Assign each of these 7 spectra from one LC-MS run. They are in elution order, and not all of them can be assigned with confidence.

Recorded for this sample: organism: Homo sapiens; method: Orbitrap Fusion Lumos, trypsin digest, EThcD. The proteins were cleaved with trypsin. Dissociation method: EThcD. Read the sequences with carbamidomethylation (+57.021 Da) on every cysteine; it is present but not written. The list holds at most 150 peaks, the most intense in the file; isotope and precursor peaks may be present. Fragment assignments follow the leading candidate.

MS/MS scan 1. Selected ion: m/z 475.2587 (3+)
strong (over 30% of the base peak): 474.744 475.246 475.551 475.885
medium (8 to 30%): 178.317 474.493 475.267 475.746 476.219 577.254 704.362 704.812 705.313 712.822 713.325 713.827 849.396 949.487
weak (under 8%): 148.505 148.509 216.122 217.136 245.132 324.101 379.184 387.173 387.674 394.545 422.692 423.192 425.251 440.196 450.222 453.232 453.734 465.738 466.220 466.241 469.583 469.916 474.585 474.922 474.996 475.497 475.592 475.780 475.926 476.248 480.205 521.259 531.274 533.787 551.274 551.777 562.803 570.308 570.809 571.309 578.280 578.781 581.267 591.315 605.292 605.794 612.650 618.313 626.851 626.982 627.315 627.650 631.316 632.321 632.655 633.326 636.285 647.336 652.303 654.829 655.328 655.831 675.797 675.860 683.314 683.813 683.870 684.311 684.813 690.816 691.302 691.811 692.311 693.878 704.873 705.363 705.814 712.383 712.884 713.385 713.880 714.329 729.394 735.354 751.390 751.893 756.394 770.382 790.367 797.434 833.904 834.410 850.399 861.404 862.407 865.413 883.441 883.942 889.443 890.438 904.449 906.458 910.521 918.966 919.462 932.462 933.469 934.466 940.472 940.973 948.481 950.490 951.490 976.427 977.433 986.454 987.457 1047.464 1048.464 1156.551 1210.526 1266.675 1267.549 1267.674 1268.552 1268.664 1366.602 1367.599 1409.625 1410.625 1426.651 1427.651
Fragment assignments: 570.308 = y11(2+); 570.809 = y11(2+) M+1; 910.521 = c10; 533.787 = z10(2+); 469.916 = precursor-NH3(3+) M+1; 571.309 = y11(2+) M+2; 1266.675 = c13; 675.860 = z13(2+); 712.383 = precursor(2+); 469.583 = precursor-NH3(3+); 626.851 = y12(2+); 797.434 = c9; 756.394 = z7; 531.274 = y4; 1267.674 = c13 M+1
Potential peptides:
#1 GNIGRPGAGLCPVR | tentative
#2 GNLGRPGAGLCPVR | tentative
These differ only by I and L, which have the same mass.
Probable second peptide in the scan: YCVHNVADAYGR [z=3] - 324.101 = b2; 466.241 = y4; 581.267 = y5; 652.303 = y6; 865.413 = y8

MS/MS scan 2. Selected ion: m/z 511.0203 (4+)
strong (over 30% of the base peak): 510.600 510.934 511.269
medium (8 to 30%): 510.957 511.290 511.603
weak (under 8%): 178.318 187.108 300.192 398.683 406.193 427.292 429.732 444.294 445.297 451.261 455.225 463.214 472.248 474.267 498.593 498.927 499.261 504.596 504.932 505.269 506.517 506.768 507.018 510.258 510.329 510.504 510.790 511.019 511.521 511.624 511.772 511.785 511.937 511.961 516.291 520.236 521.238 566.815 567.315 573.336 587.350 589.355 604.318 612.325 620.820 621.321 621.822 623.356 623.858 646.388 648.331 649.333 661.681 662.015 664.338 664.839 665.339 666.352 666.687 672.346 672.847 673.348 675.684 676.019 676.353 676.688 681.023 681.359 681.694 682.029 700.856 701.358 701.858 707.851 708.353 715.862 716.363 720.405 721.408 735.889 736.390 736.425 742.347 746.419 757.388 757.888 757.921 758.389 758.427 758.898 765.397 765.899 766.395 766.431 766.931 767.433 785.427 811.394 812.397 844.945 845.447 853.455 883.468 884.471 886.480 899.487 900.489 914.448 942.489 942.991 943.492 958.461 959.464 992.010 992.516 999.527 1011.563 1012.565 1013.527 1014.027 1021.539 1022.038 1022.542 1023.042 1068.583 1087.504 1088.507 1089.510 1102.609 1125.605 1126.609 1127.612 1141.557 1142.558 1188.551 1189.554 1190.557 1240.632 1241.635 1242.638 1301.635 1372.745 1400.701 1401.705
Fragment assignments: 506.768 = precursor-NH3(4+); 506.517 = precursor-H2O(4+); 566.815 = y10(2+); 681.023 = precursor(3+); 623.356 = y11(2+); 507.018 = precursor-NH3(4+) M+1; 511.019 = precursor(4+); 942.489 = c18(2+); 942.991 = c18(2+) M+1; 1401.705 = c13; 1141.557 = c11; 623.858 = y11(2+) M+1; 1400.701 = c13-H; 844.945 = z16(2+); 567.315 = y10(2+) M+1; 943.492 = c18(2+) M+2; 845.447 = z16(2+) M+1; 451.261 = z8(2+); 398.683 = b8(2+); 516.291 = y9(2+); 455.225 = b9(2+); 1142.558 = c11 M+1; 742.347 = c7
Potential peptides:
#1 HAQASETALTNLFTGRPAR | confident

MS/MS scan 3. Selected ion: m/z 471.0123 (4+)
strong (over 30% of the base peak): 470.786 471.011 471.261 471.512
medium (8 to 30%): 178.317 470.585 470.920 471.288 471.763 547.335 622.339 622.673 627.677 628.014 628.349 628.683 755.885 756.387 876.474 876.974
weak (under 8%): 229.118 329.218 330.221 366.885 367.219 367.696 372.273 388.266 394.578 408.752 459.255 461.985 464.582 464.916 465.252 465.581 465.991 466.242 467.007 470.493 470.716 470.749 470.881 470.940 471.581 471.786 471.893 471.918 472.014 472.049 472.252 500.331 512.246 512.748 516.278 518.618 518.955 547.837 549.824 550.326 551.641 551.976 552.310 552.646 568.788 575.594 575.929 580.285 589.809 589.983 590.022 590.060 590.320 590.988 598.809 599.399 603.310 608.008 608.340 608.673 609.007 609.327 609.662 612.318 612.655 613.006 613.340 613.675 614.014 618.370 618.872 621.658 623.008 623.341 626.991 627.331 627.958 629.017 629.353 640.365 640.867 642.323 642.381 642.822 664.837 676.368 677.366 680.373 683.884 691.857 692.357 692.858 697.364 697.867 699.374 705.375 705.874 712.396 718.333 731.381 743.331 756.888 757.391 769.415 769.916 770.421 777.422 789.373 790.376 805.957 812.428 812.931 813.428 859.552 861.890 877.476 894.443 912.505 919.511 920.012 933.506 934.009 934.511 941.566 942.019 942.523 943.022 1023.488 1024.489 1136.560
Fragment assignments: 471.011 = precursor(4+); 471.261 = precursor(4+) M+1; 471.512 = precursor(4+) M+2; 471.763 = precursor(4+) M+3; 755.885 = c14(2+); 627.677 = precursor(3+); 876.974 = c16(2+) M+1; 756.387 = c14(2+) M+1; 876.474 = c16(2+); 547.335 = z9(2+); 551.976 = y15(3+) M+1; 789.373 = c8; 547.837 = z9(2+) M+1; 691.857 = c13(2+); 692.357 = c13(2+) M+1; 551.641 = y15(3+); 756.888 = c14(2+) M+2; 1023.488 = c10; 552.310 = y15(3+) M+2; 812.428 = c15(2+); 769.415 = z14(2+); 790.376 = c8 M+1; 590.320 = y16(3+) M+1; 877.476 = c16(2+) M+2; 812.931 = c15(2+) M+1; 500.331 = z4; 589.983 = y16(3+); 642.323 = c12(2+); 603.310 = c6; 568.788 = c11(2+); 512.748 = c10(2+) M+1; 813.428 = c15(2+) M+2; 229.118 = b2; 512.246 = c10(2+); 642.822 = c12(2+) M+1; 757.391 = c14(2+) M+3; 372.273 = z3; 1024.489 = c10 M+1; 683.884 = z12(2+); 712.396 = z13(2+); 459.255 = c4; 518.618 = y14(3+); 599.399 = z5; 770.421 = z14(2+) M+2; 859.552 = z7; 769.916 = z14(2+) M+1; 1136.560 = c11; 692.858 = c13(2+) M+2; 640.365 = z11(2+); 552.646 = y15(3+) M+3; 518.955 = y14(3+) M+1; 777.422 = y14(2+); 718.333 = c7; 516.278 = c5; 640.867 = z11(2+) M+1
Potential peptides:
#1 IDVNGSDAHPLFVQLKK | confident

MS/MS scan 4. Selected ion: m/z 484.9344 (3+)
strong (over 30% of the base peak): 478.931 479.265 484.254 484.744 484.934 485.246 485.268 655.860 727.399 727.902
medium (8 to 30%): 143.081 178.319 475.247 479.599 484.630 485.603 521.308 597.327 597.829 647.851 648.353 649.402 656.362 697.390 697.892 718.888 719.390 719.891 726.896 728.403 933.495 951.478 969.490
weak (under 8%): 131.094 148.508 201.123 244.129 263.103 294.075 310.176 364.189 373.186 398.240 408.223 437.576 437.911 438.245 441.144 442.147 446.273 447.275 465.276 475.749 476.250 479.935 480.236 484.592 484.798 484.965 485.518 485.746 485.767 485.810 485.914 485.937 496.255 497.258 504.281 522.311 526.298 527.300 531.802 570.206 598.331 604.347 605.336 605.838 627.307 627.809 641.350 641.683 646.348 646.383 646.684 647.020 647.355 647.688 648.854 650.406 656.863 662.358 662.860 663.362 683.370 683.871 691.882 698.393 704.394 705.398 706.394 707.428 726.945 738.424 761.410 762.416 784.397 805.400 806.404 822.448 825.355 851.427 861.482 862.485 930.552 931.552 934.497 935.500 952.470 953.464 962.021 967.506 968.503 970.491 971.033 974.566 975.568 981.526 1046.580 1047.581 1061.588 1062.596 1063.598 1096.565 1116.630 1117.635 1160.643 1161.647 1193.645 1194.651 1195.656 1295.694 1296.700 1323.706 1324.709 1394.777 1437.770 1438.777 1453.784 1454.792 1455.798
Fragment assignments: 484.934 = precursor(3+); 485.268 = precursor(3+) M+1; 478.931 = precursor-H2O(3+); 479.265 = precursor-H2O(3+) M+1; 655.860 = y10(2+); 485.603 = precursor(3+) M+2; 656.362 = y10(2+) M+1; 479.599 = precursor-H2O(3+) M+2; 726.896 = precursor(2+); 597.327 = z9(2+); 647.851 = z10(2+); 933.495 = z7; 649.402 = c6; 597.829 = z9(2+) M+1; 143.081 = b2; 521.308 = c5; 648.353 = z10(2+) M+1; 1323.706 = c11; 1324.709 = c11 M+1; 605.336 = y9(2+); 656.863 = y10(2+) M+2; 1160.643 = c10; 1194.651 = z9+H; 662.358 = c11(2+); 934.497 = z7+H; 496.255 = y3; 1193.645 = z9; 974.566 = c9; 861.482 = c8; 310.176 = y2; 1161.647 = c10 M+1; 437.911 = y10(3+) M+1; 683.871 = z11(2+) M+1; 683.370 = z11(2+); 480.236 = z3; 605.838 = y9(2+) M+1; 805.400 = z6; 975.568 = c9 M+1; 662.860 = c11(2+) M+1; 1046.580 = z8; 648.854 = z10(2+) M+2; 437.576 = y10(3+); 706.394 = y5; 650.406 = c6 M+1; 1195.656 = z9+H M+1; 504.281 = b5; 598.331 = z9(2+) M+2; 531.802 = y8(2+); 1047.581 = z8+H; 479.935 = precursor-H2O(3+) M+3; 806.404 = z6+H; 244.129 = b3; 522.311 = c5 M+1; 1295.694 = z10+H; 1296.700 = z10+H M+1; 131.094 = z1; 1063.598 = y8 M+1; 862.485 = c8 M+1; 438.245 = y10(3+) M+2; 1062.596 = y8; 408.223 = c4; 935.500 = z7+H M+1; 497.258 = y3 M+1; 373.186 = b4-H2O; 663.362 = c11(2+) M+2
Potential peptides:
#1 AATFIKDPLWYK | confident

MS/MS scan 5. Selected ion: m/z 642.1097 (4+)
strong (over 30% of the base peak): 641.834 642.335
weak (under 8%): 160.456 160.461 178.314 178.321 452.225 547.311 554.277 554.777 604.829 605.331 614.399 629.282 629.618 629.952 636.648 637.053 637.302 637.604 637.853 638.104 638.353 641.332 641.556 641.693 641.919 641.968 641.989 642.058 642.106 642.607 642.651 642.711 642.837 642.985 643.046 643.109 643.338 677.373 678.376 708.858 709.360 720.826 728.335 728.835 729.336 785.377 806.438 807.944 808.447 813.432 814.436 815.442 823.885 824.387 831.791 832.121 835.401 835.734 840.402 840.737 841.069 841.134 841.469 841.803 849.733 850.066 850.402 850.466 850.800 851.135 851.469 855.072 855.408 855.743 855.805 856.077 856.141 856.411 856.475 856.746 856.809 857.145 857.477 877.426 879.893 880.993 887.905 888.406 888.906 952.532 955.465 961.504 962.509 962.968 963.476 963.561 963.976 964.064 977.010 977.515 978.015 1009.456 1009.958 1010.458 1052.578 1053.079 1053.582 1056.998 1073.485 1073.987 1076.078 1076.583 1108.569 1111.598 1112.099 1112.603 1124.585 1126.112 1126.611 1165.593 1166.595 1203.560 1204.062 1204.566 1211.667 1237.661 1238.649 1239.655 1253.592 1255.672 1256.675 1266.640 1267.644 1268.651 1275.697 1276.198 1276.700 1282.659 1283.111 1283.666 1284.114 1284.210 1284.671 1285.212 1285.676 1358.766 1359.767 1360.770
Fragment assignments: 642.106 = precursor(4+); 856.475 = precursor(3+) M+2; 856.141 = precursor(3+) M+1; 856.809 = precursor(3+) M+3; 638.104 = precursor-NH3(4+) M+1; 855.805 = precursor(3+); 1358.766 = c12; 604.829 = z12(2+); 977.515 = c18(2+) M+1; 605.331 = z12(2+) M+1; 807.944 = c15(2+); 637.853 = precursor-NH3(4+); 637.604 = precursor-H2O(4+); 1359.767 = c12 M+1; 638.353 = precursor-NH3(4+) M+2; 1126.112 = z21(2+); 1053.079 = z20(2+) M+1; 808.447 = c15(2+) M+1; 1076.078 = c20(2+); 977.010 = c18(2+); 1112.099 = c21(2+) M+1; 952.532 = z9; 1053.582 = z20(2+) M+2; 1111.598 = c21(2+); 1052.578 = z20(2+); 1126.611 = z21(2+) M+1; 1360.770 = c12 M+2; 978.015 = c18(2+) M+2; 614.399 = z6; 1076.583 = c20(2+) M+1; 880.993 = z17(2+); 806.438 = c7; 1112.603 = c21(2+) M+2
Potential peptides:
#1 QLGFTIELVPDKAANNSHVVATLK | confident

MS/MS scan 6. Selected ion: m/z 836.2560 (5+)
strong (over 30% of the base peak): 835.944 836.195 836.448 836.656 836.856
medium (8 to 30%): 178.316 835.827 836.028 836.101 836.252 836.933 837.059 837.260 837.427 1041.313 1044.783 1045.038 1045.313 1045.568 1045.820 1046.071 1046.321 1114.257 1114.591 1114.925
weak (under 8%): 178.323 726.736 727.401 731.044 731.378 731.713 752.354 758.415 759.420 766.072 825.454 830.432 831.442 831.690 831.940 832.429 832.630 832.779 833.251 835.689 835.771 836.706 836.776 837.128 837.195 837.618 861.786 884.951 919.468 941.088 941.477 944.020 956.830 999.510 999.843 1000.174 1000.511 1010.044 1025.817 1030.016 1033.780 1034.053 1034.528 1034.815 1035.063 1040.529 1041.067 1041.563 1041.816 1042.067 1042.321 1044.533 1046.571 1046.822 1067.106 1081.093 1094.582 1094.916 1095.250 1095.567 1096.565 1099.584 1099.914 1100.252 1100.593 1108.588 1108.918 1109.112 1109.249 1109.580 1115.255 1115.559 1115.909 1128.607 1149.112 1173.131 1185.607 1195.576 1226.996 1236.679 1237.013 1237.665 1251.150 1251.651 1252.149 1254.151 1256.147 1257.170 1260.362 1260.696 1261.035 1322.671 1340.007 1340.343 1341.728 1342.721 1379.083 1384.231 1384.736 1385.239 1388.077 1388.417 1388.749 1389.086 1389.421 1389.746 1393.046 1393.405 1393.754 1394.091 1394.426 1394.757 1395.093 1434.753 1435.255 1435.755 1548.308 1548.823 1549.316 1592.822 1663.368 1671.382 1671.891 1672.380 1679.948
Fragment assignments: 836.252 = precursor(5+); 1099.584 = c11; 1435.255 = z26(2+); 1435.755 = z26(2+) M+1; 1548.823 = y28(2+) M+1; 1251.651 = b24(2+) M+1; 1100.593 = c11 M+1; 919.468 = z25(3+); 1252.149 = b24(2+) M+2; 1549.316 = y28(2+) M+2; 1251.150 = b24(2+); 1010.044 = c20(2+); 1548.308 = y28(2+); 1679.948 = c17; 1434.753 = y26-NH3(2+); 1149.112 = z20(2+)
Potential peptides:
#1 HM[Oxidation]VASGLGISILPLSAVDSHHYAQGVIEVRPLTPPVPFR | fairly confident

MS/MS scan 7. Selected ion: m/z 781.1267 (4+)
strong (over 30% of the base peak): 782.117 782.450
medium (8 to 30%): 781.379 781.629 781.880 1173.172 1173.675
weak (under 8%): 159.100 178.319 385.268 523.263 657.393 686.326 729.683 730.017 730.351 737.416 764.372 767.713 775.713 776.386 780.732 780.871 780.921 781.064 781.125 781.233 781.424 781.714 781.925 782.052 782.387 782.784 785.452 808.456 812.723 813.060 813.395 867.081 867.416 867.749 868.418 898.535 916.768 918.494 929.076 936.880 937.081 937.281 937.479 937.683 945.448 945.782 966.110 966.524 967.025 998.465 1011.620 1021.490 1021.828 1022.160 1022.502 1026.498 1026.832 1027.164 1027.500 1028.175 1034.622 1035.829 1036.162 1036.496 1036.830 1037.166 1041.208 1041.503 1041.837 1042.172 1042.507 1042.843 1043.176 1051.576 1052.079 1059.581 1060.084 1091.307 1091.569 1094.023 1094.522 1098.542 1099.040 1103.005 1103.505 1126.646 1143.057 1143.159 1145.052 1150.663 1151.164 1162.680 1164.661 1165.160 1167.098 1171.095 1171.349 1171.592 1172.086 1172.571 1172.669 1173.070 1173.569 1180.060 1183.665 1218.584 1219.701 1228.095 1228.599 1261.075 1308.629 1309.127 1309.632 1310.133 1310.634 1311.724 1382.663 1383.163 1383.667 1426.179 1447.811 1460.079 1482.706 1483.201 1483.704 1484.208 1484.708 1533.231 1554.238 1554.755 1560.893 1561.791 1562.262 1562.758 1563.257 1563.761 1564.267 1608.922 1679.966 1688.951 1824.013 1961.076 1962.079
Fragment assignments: 781.379 = precursor(4+) M+1; 781.629 = precursor(4+) M+2; 781.880 = precursor(4+) M+3; 781.125 = precursor(4+); 813.395 = b20(3+) M+2; 1483.704 = c25(2+) M+2; 686.326 = y6; 867.416 = b21(3+) M+1; 813.060 = b20(3+) M+1; 1483.201 = c25(2+) M+1; 867.749 = b21(3+) M+2; 1484.208 = c25(2+) M+3; 1309.632 = c21(2+) M+2; 867.081 = b21(3+); 159.100 = z1; 1308.629 = c21(2+); 523.263 = y5; 1310.133 = c21(2+) M+3; 1482.706 = c25(2+); 1145.052 = b19(2+); 1309.127 = c21(2+) M+1; 812.723 = b20(3+); 1218.584 = b20(2+)
Potential peptides:
#1 LLLMDNVEDWSHRPEPDQLFYFSGGR | tentative